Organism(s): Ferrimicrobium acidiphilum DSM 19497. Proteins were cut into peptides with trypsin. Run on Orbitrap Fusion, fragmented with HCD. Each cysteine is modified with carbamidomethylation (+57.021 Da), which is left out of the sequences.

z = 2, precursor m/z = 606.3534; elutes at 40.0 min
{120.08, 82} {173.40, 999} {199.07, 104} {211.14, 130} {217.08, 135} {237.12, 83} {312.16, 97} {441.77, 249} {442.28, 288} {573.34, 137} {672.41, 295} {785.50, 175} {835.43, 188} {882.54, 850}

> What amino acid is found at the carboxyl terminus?
That is arginine (R).

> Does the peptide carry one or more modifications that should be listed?
Negative.

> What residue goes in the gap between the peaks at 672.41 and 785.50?
The separation is 113.09, consistent with leucine or isoleucine (L/I) at residue mass 113.08.

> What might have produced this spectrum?
1) DTLPLVEGLVR: very high, 99%

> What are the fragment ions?
573.34 -> y5, 672.41 -> y6, 785.50 -> y7, 882.54 -> y8, 441.77 -> y8^2+, 217.08 -> b2, 199.07 -> b2-H2O, 312.16 -> b3-H2O, 211.14 -> internal LP

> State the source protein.
N-acetylglucosaminyl-diphospho-decaprenol L-rhamnosyltransferase (wbbL1, A0A0D8FXU0), residues 763 to 773.